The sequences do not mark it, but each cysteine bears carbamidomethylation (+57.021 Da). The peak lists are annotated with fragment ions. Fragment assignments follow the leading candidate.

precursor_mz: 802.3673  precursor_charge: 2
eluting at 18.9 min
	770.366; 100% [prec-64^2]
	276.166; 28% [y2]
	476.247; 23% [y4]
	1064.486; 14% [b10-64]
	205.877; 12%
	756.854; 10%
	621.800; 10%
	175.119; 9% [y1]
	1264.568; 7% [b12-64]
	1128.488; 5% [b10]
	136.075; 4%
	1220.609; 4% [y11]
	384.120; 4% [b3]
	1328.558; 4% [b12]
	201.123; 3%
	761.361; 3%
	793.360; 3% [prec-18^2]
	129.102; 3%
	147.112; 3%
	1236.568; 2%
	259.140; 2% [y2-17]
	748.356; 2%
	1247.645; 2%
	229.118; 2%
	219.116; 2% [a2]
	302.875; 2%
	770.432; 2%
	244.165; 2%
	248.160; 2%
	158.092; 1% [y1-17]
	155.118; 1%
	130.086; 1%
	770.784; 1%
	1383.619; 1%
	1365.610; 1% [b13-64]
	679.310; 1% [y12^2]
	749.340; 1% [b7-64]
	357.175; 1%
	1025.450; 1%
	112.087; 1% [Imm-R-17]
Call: M[Oxidation]VDSLQTSLDAETR and a sodium ion in place of a proton (+21.982 Da), position not fixed by the fragments
Estimated probability: 0.40
Observed mass: 1602.720 Da

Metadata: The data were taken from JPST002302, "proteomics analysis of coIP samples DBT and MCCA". The sample is from Mus musculus. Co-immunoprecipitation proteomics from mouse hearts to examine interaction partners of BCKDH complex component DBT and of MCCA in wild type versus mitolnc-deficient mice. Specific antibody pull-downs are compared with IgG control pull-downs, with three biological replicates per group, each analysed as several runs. enzyme=trypsin. Instrument: Q Exactive; fragmentation: HCD.